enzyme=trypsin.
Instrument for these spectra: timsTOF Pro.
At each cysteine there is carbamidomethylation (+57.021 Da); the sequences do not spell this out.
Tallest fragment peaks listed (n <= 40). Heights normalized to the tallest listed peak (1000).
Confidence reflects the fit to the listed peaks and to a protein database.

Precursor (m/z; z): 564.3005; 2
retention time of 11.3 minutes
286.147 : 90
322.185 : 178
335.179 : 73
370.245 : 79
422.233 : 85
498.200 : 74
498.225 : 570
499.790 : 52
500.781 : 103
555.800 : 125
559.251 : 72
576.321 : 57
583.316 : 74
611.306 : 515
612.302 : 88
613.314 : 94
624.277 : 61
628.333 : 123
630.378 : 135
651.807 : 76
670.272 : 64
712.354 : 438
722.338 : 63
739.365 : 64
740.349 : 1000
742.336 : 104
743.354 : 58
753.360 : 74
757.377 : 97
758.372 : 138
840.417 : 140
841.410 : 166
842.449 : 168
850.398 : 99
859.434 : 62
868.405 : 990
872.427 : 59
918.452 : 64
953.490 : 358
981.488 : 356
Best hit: ERPDLEQLK
Conf.: 99%
Modifications: none
Molecular formula: C48H82N14O17
Theoretical neutral mass: 1126.5982 Da
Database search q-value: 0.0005
Identified fragments: b(2) at 286.147 | b(4) at 498.225 | a(5) at 583.316 | b(5) at 611.306 | y(5) at 630.378 | a(6) at 712.354 | b(6)-18 at 722.338 | b(6) at 740.349 | y(7) at 842.449 | b(7)-18 at 850.398 | b(7) at 868.405 | a(8) at 953.490 | b(8) at 981.488